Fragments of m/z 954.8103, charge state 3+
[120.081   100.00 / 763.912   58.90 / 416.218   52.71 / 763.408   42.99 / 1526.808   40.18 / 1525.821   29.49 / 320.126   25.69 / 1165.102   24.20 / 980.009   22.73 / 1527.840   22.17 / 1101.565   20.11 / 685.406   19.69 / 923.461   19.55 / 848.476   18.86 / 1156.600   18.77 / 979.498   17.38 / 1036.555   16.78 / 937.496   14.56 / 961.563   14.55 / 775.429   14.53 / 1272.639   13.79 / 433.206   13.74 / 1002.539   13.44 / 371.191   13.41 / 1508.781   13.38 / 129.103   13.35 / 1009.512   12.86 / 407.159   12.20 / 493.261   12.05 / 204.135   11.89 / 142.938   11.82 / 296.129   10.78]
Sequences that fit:
- DGFSQQEIADFVPTIWKDQQLPDGK | 90%
Chemical formula: C129H192N32O42 | Monoisotopic mass: 2861.3872 Da | Matched intensity: 52% | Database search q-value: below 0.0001 | Measured neutral mass: 2861.409 Da | Residues whose order the peaks leave open: D1-F3, Q5-I8, A9-V12, P13-L21, G24-K25
Matched peaks:
[120.081   100.00 [imm F] / 763.912   58.90 [y13²⁺ M+1] / 416.218   52.71 [y4] / 763.408   42.99 [y13²⁺] / 1526.808   40.18 [?] / 1525.821   29.49 [y13] / 320.126   25.69 [b3] / 1165.102   24.20 [?] / 980.009   22.73 [?] / 1527.840   22.17 [?] / 1101.565   20.11 [?] / 685.406   19.69 [?] / 923.461   19.55 [?] / 848.476   18.86 [?] / 1156.600   18.77 [?] / 979.498   17.38 [y17²⁺] / 1036.555   16.78 [?] / 937.496   14.56 [?] / 961.563   14.55 [?] / 775.429   14.53 [?] / 1272.639   13.79 [b22²⁺] / 433.206   13.74 [?] / 1002.539   13.44 [?] / 371.191   13.41 [?] / 1508.781   13.38 [y13-NH3] / 129.103   13.35 [y1-H2O] / 1009.512   12.86 [?] / 407.159   12.20 [b4] / 493.261   12.05 [?] / 204.135   11.89 [y2] / 142.938   11.82 [?] / 296.129   10.78 [?]]

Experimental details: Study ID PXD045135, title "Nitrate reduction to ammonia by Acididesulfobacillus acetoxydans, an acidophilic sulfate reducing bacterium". The sample analysed here came from Acididesulfobacillus acetoxydans. Acididesulfobacillus acetoxydans, an acidophilic sulfate reducer, was grown with nitrate or sulfate as electron acceptor to find enzymes of dissimilatory nitrate reduction to ammonium. Comparative proteomics of four biological replicates per condition was performed. Sample conditions: strain: DSM 29876; material: cells; medium: anoxic basal medium with glycerol and yeast extract; time: mid-exponential phase; treatment: nitrate as electron acceptor (20 mM nitrate). The digestion used trypsin. Acquisition details: instrument Orbitrap Exploris 480, fragmentation HCD.